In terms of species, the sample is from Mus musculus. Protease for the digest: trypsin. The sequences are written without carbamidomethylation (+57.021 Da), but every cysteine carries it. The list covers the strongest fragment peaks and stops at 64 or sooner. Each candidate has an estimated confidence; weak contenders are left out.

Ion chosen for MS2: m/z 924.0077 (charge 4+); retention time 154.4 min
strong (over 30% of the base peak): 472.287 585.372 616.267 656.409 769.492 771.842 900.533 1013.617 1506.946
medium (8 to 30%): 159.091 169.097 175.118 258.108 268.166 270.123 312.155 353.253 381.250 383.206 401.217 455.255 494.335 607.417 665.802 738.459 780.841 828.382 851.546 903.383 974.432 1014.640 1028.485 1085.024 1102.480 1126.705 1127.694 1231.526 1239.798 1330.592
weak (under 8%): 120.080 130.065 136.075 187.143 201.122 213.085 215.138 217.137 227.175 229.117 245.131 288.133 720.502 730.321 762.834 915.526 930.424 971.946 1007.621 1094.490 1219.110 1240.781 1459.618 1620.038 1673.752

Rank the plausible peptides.
LTHTSTM(ox)DAQEVETIWTILPAVILIMIALPSLR
Conf.: 0.99

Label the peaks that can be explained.
y4	472.287
y6	656.409
y7	769.492
y5	585.372
y8	900.533
y14	1506.946
y9	1013.617
b11^2+	616.267
b14-H2O^2+	771.842
internal PAVIL	494.335
internal LPAV	381.250
internal PAV	268.166
y10	1126.705
internal PAVILI	607.417
internal TIW-H2O	383.206
b11	1231.526
Imm-W	159.091
y11	1239.798
b12^2+	665.802
internal WT-H2O	270.123
b6-H2O^2+	312.155
b9	974.432
b10	1102.480
y4-NH3	455.255
b14^2+	780.841
internal PA	169.097
b12	1330.592
b19-H2O^2+	1085.024
y1	175.118
b15-H2O^2+	828.382
b8	903.383
b18-H2O^2+	1028.485
internal QE	258.108
internal TIW	401.217
b13^2+	730.321
internal EV	229.117
b2	215.138
b17-H2O^2+	971.946
b13	1459.618
internal WT	288.133
b15	1673.752
b16^2+	930.424
internal SL	201.122
a2	187.143
b22-NH3^2+	1219.110
internal IM	245.131
y15	1620.038
internal IL	227.175
internal IM-CO	217.137

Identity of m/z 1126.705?
Peak m/z 1126.705 -> y10: the last 10 residues (LIMIALPSLR), charge 1+.